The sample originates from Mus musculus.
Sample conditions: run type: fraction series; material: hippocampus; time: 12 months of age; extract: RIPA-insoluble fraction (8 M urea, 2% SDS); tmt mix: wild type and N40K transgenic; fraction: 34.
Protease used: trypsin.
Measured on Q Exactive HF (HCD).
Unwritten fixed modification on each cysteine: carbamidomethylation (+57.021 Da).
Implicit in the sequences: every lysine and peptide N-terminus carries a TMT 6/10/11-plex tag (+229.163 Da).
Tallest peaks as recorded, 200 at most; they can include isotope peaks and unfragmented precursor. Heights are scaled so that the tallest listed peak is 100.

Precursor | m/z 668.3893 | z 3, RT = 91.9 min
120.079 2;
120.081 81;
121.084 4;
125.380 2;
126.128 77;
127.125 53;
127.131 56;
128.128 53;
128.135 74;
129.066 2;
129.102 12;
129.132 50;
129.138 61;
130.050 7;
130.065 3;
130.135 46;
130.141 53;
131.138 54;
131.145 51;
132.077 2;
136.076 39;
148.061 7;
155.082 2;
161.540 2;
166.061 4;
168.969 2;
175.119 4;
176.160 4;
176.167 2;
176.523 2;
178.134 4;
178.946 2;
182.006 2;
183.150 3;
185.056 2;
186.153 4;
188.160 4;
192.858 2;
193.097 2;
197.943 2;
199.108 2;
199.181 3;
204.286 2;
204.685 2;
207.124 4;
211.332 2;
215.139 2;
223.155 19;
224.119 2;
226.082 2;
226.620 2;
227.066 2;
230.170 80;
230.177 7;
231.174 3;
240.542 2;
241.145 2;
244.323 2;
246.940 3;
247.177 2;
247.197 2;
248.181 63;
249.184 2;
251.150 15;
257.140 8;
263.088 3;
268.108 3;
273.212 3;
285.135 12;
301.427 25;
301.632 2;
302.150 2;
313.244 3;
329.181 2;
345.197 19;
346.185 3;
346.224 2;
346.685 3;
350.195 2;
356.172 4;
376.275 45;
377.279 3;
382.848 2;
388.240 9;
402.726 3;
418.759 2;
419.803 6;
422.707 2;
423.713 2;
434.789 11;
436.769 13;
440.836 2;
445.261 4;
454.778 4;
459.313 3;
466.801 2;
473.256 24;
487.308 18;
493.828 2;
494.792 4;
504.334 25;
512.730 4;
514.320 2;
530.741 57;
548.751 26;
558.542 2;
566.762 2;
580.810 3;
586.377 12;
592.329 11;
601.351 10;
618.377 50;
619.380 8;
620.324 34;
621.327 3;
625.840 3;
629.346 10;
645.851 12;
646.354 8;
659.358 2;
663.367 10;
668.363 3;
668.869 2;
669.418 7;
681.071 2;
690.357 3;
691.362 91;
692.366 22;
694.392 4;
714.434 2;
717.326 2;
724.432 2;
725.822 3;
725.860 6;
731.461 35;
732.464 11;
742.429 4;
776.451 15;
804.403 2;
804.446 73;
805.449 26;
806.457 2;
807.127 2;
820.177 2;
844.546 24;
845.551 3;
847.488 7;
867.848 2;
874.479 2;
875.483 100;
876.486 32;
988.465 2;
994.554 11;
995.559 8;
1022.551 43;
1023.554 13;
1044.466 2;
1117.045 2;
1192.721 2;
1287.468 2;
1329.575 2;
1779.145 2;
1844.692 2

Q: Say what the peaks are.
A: 120.08 -> imm(F) | 121.08 -> imm(F) M+1 | 126.13 -> tag reporter | 127.13 -> tag reporter | 127.13 -> tag reporter | 128.13 -> tag reporter | 128.14 -> tag reporter | 129.13 -> tag reporter | 129.14 -> tag reporter | 130.14 -> tag reporter | 130.14 -> tag reporter | 131.14 -> tag reporter | 131.15 -> tag reporter | 223.16 -> internal HL-CO | 230.17 -> whole tag | 231.17 -> whole tag M+1 | 251.15 -> internal HL | 257.14 -> internal FH-CO | 285.14 -> internal FH | 345.20 -> b1+ | 356.17 -> internal AFH | 376.28 -> y1+ | 377.28 -> y1+ M+1 | 445.26 -> a2+ | 473.26 -> b2+ | 487.31 -> y2-NH3+ | 504.33 -> y2+ | 592.33 -> a3+ | 601.35 -> y3-NH3+ | 618.38 -> y3+ | 619.38 -> y3+ M+1 | 620.32 -> b3+ | 621.33 -> b3+ M+1 | 663.37 -> a4+ | 691.36 -> b4+ | 692.37 -> b4+ M+1 | 714.43 -> y4-NH3+ | 731.46 -> y4+ | 732.46 -> y4+ M+1 | 776.45 -> a5+ | 804.45 -> b5+ | 805.45 -> b5+ M+1 | 806.46 -> b5+ M+2 | 844.55 -> y5+ | 845.55 -> y5+ M+1 | 847.49 -> a6+ | 875.48 -> b6+ | 876.49 -> b6+ M+1 | 994.55 -> a7+ | 995.56 -> a7+ M+1 | 1022.55 -> b7+ | 1023.55 -> b7+ M+1

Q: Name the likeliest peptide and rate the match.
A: DQFALAFHLINQK
Reliability: confident, 99%

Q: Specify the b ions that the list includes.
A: b1, b2, b3, b4, b5, b6 and b7.